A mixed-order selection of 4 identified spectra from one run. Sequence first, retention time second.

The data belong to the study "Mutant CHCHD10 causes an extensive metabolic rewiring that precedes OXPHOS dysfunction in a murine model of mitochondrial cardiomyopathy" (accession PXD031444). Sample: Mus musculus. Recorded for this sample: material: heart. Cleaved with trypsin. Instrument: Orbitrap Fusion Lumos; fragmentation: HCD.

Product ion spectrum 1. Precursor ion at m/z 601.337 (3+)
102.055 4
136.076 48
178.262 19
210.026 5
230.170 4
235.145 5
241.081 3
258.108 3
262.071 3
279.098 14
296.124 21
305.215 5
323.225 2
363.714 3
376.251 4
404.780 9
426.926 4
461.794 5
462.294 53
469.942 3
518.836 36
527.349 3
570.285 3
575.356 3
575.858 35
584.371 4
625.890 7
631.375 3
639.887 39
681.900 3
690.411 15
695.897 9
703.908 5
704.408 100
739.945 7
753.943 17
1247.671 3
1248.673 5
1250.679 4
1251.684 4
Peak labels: 296.124 = y2, 376.251 = b1, 404.780 = b2++, 462.294 = b3++, 518.836 = b4++, 575.858 = b5++, 639.887 = b6++, 704.408 = b7++, 753.943 = b8++, 279.098 = y2-NH3, 631.375 = b6-NH3++, 695.897 = b7-NH3++, 258.108 = int QE, 102.055 = imm E, 136.076 = imm Y, 305.215 = cleaved tag
Best hit: [TMTpro]-AK[TMTpro]DINQEVYN (0.99)
tR = 36.5 min

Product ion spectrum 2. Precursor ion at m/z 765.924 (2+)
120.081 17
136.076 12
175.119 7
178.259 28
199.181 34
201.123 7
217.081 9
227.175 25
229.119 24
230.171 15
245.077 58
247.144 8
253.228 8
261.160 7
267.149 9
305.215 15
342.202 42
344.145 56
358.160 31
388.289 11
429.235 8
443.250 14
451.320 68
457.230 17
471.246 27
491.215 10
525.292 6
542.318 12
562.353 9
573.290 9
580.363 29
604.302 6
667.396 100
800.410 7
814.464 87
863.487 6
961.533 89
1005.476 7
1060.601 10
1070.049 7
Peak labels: 451.320 = y1, 580.363 = y2, 667.396 = y3, 814.464 = y4, 961.533 = y5, 1060.601 = y6, 227.175 = b2, 342.202 = b3, 471.246 = b4, 562.353 = y2-H2O, 199.181 = a2, 443.250 = a4, 201.123 = int LD-CO, 217.081 = int SE, 229.119 = int LD, 245.077 = int DE, 247.144 = int VF, 344.145 = int DEV, 358.160 = int LDE, 457.230 = int LDEV, 491.215 = int DEVF, 120.081 = imm F, 305.215 = cleaved tag
Best hit: LLDEVFFSEK[TMTpro] (0.99)
tR = 76.7 min

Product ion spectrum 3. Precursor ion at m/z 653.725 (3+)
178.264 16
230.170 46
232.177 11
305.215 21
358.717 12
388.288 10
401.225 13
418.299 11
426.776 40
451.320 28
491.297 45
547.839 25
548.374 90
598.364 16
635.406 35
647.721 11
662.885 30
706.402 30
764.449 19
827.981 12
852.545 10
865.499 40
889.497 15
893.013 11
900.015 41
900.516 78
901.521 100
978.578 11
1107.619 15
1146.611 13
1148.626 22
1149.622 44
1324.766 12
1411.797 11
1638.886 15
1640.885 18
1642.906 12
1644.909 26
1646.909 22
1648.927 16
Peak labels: 451.320 = y1, 548.374 = y2, 635.406 = y3, 764.449 = y4, 865.499 = y5, 978.578 = y6, 1107.619 = y7, 852.545 = b2, 426.776 = b2++, 491.297 = b3++, 547.839 = b4++, 598.364 = b5++, 1324.766 = b6, 662.885 = b6++, 1411.797 = b7, 706.402 = b7++, 647.721 = p-H2O+++, 305.215 = cleaved tag
Best hit: [TMTpro]-K[TMTpro]DELTESPK[TMTpro] (0.99)
tR = 34.9 min

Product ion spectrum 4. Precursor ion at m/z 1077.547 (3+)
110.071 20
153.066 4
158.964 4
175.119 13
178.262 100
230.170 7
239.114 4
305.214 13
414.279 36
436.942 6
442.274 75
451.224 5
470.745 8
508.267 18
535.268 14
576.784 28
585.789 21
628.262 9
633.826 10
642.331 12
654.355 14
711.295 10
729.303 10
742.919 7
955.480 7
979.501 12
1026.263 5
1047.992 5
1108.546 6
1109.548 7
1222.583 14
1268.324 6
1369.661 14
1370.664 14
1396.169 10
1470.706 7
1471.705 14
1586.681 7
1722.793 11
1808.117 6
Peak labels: 175.119 = y1, 508.267 = y3, 979.501 = y7, 1108.546 = y8, 1222.583 = y9, 1369.661 = y10, 1470.706 = y11, 442.274 = b1, 654.355 = b3, 470.745 = b6++, 535.268 = b7++, 585.789 = b8++, 642.331 = b9++, 576.784 = b8-H2O++, 633.826 = b9-NH3++, 414.279 = a1, 239.114 = int HT, 628.262 = int PN[Deamidated]GTQE, 110.071 = imm H, 305.214 = cleaved tag, 1109.548 = y8 isotope, 1370.664 = y10 isotope
Best hit: [TMTpro]-HPN[Deamidated]GTQETILLNHTFNETQIEWFR (0.98)
tR = 85.4 min